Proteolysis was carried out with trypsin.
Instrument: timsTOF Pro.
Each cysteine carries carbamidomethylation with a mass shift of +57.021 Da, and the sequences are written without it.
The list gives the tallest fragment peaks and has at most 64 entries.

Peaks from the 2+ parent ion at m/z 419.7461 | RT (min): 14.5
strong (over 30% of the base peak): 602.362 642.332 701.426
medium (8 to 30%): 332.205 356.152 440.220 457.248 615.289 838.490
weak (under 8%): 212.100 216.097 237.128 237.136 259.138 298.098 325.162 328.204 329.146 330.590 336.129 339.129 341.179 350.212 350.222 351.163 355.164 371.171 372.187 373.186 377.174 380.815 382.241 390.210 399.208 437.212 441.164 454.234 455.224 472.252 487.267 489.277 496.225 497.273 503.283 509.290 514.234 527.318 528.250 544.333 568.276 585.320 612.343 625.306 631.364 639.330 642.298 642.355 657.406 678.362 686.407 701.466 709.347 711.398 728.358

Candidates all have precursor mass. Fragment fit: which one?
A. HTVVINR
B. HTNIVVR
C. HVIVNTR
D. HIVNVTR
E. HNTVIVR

Answer: C
The b and y ions that match come to 1 for A, 1 for B, 6 for C, 3 for D and 1 for E.

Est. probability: 0.95
Peak identities: y3 (390.21); y4 (489.28); y5 (602.36); y6 (701.43); b2 (237.14); b3 (350.22); y2-NH3 (259.14); y3-NH3 (373.19); y4-NH3 (472.25); b3-H2O (332.21); precursor (838.49); internal-NT (216.10)